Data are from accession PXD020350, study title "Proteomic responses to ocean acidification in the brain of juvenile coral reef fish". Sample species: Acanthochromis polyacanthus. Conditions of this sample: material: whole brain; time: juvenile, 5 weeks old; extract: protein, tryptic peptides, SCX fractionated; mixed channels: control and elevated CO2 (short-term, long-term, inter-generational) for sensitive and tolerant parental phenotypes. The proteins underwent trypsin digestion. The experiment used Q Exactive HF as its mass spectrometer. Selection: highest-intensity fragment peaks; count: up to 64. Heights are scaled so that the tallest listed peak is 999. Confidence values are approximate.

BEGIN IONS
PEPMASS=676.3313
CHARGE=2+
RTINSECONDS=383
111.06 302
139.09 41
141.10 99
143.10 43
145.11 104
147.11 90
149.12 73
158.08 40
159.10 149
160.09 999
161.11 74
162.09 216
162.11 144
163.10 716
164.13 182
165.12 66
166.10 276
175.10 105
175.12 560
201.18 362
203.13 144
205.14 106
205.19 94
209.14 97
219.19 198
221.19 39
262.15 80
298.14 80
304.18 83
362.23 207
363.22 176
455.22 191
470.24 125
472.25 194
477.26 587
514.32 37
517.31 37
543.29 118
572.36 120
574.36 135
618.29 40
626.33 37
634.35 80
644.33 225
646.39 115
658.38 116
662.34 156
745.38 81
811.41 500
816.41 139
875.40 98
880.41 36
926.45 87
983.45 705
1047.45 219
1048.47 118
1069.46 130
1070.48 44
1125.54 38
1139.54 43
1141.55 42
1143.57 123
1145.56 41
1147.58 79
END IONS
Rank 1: (itraq8)-GDGQM(ox)APAER (near certain)
Formula: C47[13C]7H90N17[15N]O20S; Theoretical neutral mass: 1350.6505 Da; Precursor mass error: -1.8 ppm; Explained intensity: 29%; Backbone bonds with an ion: 5 of 9; Precursor neutral mass: 1350.648 Da
Interpreted peaks:
y1	175.12
internal PAE	298.14
b1	362.23
y4-NH3	455.22
y4	472.25
b2	477.26
y6-CH4SO	626.33
a4	634.35
b4-H2O	644.33
b4	662.34
b5-CH4SO	745.38
y8-CH4SO	811.41
b6-CH4SO	816.41
y8	875.40
b6	880.41